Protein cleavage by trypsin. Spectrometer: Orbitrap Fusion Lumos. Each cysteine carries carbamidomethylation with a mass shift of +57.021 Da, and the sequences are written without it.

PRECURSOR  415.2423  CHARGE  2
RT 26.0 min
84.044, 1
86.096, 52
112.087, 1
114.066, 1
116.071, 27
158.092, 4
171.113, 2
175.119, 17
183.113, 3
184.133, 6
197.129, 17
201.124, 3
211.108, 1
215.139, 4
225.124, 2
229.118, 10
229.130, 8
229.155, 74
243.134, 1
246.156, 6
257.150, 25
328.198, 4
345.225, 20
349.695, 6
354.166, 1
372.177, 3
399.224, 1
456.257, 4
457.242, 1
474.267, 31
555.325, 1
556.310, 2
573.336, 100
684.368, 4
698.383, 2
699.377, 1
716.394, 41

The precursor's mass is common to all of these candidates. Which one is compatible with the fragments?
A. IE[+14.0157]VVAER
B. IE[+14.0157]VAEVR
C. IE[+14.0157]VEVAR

Best fit: C

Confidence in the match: fairly high, 90%
Peak annotations: 84.044 -> E-H2O immonium; 86.096 -> L/I immonium; 112.087 -> R-NH3 immonium; 158.092 -> y1-NH3; 171.113 -> int. VA; 175.119 -> y1; 201.124 -> int. VE-CO; 211.108 -> int. VE-H2O; 215.139 -> int. E[+14.0157]V-CO; 225.124 -> int. E[+14.0157]V-H2O; 229.118 -> int. VE; 229.130 -> y2-NH3; 229.155 -> a2; 243.134 -> int. E[+14.0157]V; 246.156 -> y2; 257.150 -> b2; 328.198 -> y3-NH3; 345.225 -> y3; 349.695 -> y6-H2O++; 354.166 -> int. E[+14.0157]VE-H2O; 372.177 -> int. E[+14.0157]VE; 399.224 -> int. VEVA; 456.257 -> y4-H2O; 457.242 -> y4-NH3; 474.267 -> y4; 555.325 -> y5-H2O; 556.310 -> y5-NH3; 573.336 -> y5; 698.383 -> y6-H2O; 716.394 -> y6